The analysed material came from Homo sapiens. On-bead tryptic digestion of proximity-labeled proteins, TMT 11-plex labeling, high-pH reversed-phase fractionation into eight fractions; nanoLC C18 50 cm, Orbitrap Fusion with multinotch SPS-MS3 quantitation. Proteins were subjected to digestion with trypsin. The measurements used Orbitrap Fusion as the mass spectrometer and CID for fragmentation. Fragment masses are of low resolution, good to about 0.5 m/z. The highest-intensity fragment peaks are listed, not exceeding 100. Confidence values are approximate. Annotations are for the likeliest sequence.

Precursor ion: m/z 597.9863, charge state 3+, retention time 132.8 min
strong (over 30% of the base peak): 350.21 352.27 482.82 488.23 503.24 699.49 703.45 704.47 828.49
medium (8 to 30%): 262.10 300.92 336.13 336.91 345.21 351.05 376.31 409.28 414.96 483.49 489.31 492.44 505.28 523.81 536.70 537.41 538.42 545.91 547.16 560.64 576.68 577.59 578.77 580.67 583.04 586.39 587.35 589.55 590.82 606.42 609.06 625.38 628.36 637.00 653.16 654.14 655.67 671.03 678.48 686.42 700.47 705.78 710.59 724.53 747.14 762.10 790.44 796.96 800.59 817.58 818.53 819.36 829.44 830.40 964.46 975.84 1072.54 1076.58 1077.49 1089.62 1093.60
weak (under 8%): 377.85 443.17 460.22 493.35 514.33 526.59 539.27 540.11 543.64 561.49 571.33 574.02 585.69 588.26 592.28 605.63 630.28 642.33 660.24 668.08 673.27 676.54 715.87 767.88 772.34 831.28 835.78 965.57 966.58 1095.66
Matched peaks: 703.45 is y(6) | 828.49 is b(5) | 352.27 is y(6)^2 | 704.47 is y(6) iso1 | 503.24 is b(2) | 350.21 is b(4)^2 | 488.23 is b(6)^2 | 482.82 is y(8)^2 | 699.49 is b(4) | 817.58 is y(7) | 829.44 is b(5) iso1 | 724.53 is b(10)^2 | 964.46 is y(8) | 492.44 is y(4) | 1089.62 is b(7) | 1093.60 is y(9) | 409.28 is y(7)^2 | 345.21 is y(3) | 818.53 is y(7) iso1 | 700.47 is b(4) iso1 | 606.42 is y(5) | 965.57 is y(8) iso1 | 592.28 is parent-H2O^3 | 493.35 is y(4) iso1
Possible sequences:
1. (tmt)-IC(cam)PVEFNPNFVAR (99%)
Molecular formula: C79[13C]4H127N20[15N]O21S | Calculated mass: 1790.9341 Da | Precursor error: +1.7 ppm | Explained intensity: 45% | Cleavages seen: 8 of 12 | From protein: Multifunctional methyltransferase subunit TRM112-like protein (TRMT112, Q9UI30) | Residues: 32-44 | Species: Homo sapiens | Residues whose order the peaks leave open: I1-C2, P3-V4, V11-R13